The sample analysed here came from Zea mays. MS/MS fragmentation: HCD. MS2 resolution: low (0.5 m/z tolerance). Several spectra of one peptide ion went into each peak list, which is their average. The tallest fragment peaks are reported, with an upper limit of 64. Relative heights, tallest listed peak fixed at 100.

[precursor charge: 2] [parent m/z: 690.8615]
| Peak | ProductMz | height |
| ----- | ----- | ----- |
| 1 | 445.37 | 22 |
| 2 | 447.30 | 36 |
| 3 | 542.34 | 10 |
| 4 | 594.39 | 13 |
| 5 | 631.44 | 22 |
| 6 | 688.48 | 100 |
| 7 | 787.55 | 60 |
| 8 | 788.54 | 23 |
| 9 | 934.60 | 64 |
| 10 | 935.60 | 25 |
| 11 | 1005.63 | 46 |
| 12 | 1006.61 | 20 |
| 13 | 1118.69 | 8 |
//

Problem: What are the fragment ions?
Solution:
445.37  y4
447.30  b4
594.39  b5
631.44  y6
688.48  y7
787.55  y8
788.54  y8 isotope
934.60  y9
935.60  y9 isotope
1005.63  y10
1006.61  y10 isotope
1118.69  y11

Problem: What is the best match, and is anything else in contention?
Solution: DFLAFVGGEANLK
Confidence: secure